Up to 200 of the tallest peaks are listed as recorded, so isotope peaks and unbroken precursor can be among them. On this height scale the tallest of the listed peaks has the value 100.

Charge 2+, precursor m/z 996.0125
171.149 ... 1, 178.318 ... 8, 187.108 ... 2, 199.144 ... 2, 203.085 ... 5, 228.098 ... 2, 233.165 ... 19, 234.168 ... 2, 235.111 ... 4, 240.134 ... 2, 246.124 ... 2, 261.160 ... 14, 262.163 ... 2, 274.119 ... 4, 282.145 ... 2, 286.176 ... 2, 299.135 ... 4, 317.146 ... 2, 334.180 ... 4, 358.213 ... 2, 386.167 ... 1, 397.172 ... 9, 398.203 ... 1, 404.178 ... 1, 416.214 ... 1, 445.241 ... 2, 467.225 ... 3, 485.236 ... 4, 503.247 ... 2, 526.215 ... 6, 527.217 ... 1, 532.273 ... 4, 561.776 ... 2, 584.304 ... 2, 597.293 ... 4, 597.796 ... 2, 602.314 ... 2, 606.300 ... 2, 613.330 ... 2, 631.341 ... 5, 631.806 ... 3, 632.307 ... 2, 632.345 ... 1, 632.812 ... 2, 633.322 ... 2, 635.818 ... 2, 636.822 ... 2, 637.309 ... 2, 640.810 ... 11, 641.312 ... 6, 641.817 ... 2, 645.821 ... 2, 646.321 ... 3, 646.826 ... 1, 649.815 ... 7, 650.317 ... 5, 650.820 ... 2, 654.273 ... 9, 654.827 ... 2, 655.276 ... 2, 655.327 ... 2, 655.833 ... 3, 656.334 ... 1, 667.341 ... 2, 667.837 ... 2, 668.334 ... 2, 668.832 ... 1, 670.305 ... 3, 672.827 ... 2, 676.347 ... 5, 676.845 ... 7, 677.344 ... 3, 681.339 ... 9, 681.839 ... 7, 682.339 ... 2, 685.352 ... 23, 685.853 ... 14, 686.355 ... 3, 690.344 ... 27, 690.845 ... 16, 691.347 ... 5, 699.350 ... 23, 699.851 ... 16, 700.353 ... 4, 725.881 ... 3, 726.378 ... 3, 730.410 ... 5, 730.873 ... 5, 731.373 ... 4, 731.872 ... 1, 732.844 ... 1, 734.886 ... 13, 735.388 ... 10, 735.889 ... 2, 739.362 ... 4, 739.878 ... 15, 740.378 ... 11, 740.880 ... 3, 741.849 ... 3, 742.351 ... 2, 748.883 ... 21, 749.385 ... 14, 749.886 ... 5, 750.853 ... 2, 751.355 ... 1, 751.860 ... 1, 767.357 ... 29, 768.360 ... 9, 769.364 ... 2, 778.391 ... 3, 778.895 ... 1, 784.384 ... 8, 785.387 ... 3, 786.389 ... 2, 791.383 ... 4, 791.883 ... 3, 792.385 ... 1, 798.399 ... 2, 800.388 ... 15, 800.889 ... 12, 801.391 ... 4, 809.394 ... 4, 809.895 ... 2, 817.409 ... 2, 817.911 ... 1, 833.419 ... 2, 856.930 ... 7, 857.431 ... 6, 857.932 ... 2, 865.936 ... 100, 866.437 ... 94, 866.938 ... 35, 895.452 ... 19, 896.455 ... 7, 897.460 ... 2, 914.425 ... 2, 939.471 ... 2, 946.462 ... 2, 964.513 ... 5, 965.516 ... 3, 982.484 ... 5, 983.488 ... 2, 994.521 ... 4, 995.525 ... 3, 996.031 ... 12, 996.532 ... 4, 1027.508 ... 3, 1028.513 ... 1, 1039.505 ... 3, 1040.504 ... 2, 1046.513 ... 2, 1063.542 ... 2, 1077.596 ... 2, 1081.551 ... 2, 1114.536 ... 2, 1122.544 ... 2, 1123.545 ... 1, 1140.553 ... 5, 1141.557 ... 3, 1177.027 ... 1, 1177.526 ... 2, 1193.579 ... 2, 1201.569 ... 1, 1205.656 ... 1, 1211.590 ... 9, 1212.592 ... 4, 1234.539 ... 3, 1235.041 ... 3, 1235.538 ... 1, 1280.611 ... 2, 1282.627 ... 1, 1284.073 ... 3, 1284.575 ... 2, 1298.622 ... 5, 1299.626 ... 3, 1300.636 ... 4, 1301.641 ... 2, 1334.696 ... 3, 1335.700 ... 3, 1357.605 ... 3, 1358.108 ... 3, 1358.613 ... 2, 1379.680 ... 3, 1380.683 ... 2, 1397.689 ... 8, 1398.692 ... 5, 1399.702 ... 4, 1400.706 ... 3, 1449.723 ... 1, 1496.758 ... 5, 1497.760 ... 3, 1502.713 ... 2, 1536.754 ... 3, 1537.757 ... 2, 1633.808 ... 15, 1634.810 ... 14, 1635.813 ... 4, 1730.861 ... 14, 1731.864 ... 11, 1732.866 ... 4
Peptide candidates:
- IFPPSDEQLKSGTASVVCL, fairly confident
Modifications: none; Chemical formula: C88H143N21O29S; Precursor mass error: +1.2 ppm; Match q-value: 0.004; Stretches of unproven order: K10-V16, C18-L19
Fragment ions:
  233.165 a2
  234.168 a2 isotope
  235.111 y2
  261.160 b2
  262.163 b2 isotope
  282.145 PPS internal
  286.176 SVV internal
  317.146 SGTA internal
  334.180 y3
  358.213 b3
  397.172 PPSD internal
  526.215 PPSDE internal
  527.217 PPSDE internal isotope
  654.273 PPSDEQ internal
  655.276 PPSDEQ internal isotope
  670.305 PSDEQL internal
  817.409 y16++
  817.911 y16++ isotope
  856.930 y17-H2O++
  857.431 y17-H2O++ isotope
  857.932 y17-H2O++ 2nd isotope
  865.936 y17++
  866.437 y17++ isotope
  866.938 y17++ 2nd isotope
  914.425 b8
  939.471 y18++
  964.513 y10
  965.516 y10 isotope
  1027.508 b9
  1028.513 b9 isotope
  1077.596 y11
  1205.656 y12
  1282.627 b12-NH3
  1334.696 y13
  1335.700 y13 isotope
  1449.723 y14
  1536.754 y15
  1537.757 y15 isotope
  1633.808 y16
  1634.810 y16 isotope
  1635.813 y16 2nd isotope
  1730.861 y17
  1731.864 y17 isotope
  1732.866 y17 2nd isotope

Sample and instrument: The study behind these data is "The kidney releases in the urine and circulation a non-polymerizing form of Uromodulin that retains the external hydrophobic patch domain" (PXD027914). Sampled organism(s): Homo sapiens. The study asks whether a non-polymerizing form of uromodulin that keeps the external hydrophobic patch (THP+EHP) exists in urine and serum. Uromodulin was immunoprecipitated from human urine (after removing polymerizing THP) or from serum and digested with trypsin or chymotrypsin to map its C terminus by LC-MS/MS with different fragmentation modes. Recorded for this sample: method: Orbitrap Fusion Lumos, chymotrypsin digest, EThcD. Enzyme: chymotrypsin. Fragmentation method: HCD.